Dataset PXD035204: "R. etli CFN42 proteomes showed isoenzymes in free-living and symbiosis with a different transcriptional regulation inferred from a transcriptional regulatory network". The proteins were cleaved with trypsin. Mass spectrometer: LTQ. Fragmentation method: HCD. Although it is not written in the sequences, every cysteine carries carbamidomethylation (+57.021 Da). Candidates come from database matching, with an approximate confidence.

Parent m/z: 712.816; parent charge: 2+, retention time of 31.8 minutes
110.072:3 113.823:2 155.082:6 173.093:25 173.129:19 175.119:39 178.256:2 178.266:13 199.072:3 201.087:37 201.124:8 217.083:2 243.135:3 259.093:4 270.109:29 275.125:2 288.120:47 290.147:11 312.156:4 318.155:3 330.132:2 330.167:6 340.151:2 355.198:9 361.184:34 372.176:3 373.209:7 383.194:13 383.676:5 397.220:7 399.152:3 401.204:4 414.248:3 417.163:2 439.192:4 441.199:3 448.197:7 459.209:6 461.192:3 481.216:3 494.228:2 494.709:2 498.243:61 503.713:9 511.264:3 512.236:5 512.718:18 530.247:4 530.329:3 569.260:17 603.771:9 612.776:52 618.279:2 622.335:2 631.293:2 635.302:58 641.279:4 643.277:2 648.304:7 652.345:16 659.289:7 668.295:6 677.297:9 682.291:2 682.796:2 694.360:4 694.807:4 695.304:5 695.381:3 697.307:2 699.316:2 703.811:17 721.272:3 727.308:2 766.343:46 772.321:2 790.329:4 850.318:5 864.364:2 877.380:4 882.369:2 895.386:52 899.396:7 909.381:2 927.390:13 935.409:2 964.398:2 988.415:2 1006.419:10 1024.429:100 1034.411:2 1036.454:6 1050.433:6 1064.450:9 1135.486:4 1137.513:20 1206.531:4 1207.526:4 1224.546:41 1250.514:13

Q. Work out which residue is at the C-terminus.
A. Arginine (R)

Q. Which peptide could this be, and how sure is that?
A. AESIEEMHHADR - very high

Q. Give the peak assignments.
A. 110.07 imm(H) | 173.09 a2+ | 173.13 int(SI-CO) | 175.12 y1+ | 199.07 int(ES-H2O) | 201.09 b2+ | 201.12 int(SI) | 217.08 int(ES) | 243.14 int(IE) | 259.09 int(EE) | 270.11 b3-H2O+ | 275.13 int(HH) | 288.12 b3+ | 290.15 y2+ | 312.16 int(ESI-H2O) | 330.17 int(ESI) | 361.18 y3+ | 372.18 int(IEE) | 373.21 a4+ | 383.19 b4-H2O+ | 383.68 y6++ | 401.20 b4+ | 439.19 y7-H2O++ | 448.20 y7++ | 459.21 int(ESIE) | 461.19 int(HHAD) | 481.22 y4-NH3+ | 498.24 y4+ | 503.71 y8-H2O++ | 512.24 b5-H2O+ | 512.72 y8++ | 530.25 b5+ | 569.26 y9++ | 603.77 y10-H2O++ | 612.78 y10++ | 618.28 y5-NH3+ | 631.29 a6+ | 635.30 y5+ | 641.28 b6-H2O+ | 659.29 b6+ | 668.30 y11-H2O++ | 677.30 y11++ | 703.81 precursor-H2O++ | 766.34 y6+ | 772.32 b7-H2O+ | 790.33 b7+ | 877.38 y7-H2O+ | 895.39 y7+ | 899.40 a8+ | 909.38 b8-H2O+ | 927.39 b8+ | 1006.42 y8-H2O+ | 1024.43 y8+ | 1036.45 a9+ | 1064.45 b9+ | 1135.49 b10+ | 1137.51 y9+ | 1206.53 y10-H2O+ | 1207.53 y10-NH3+ | 1224.55 y10+ | 1250.51 b11+

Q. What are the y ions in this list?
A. y1, y2, y3, y4, y5, y6, y7, y8, y9, y10 and y11.